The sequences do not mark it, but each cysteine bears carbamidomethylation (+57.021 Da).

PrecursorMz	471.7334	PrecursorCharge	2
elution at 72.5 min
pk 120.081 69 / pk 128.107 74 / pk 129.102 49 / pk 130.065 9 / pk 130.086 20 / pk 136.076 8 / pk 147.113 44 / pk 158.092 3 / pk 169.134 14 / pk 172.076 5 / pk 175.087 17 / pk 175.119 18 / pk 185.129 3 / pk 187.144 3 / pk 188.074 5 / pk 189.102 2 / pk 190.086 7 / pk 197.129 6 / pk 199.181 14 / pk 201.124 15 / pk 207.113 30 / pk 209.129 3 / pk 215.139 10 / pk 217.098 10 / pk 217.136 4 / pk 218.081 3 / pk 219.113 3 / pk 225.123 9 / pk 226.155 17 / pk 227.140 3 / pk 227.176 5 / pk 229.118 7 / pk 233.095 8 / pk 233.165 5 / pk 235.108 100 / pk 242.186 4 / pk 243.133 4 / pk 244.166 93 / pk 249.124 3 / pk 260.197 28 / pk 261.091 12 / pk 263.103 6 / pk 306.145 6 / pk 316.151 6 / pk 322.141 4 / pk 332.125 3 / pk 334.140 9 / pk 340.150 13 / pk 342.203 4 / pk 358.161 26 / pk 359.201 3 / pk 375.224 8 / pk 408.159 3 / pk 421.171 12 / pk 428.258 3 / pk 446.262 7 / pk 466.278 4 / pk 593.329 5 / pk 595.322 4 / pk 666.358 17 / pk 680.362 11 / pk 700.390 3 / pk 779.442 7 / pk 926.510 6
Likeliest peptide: DFSFADLK
Posterior probability: 0.99
Competing matches: n/a
Chemical formula: C44H63N9O14
Precursor mass error: +3.0 ppm
Share of listed intensity explained: 42%
Bond coverage: 6 of 7
Protein's organism: Treponema denticola
Precursor neutral mass: 941.452 Da
Marked peaks: [(235.108, "a2"), (120.081, "imm(F)"), (129.102, "y1-H2O"), (147.113, "y1"), (260.197, "y2"), (130.086, "y1-NH3"), (421.171, "internal SFAD"), (680.362, "y6"), (334.140, "internal FAD"), (375.224, "y3"), (446.262, "y4"), (263.103, "b2"), (306.145, "internal SFA"), (593.329, "y5"), (322.141, "a3"), (242.186, "y2-H2O"), (332.125, "b3-H2O")]

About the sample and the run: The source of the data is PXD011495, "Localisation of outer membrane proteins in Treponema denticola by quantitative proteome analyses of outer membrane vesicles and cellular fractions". The specimen is from Treponema denticola ATCC 35405. Sample conditions: strain: ATCC 35405. The protein sample was treated with trypsin for digestion. MS instrument: Q Exactive | fragmentation: HCD.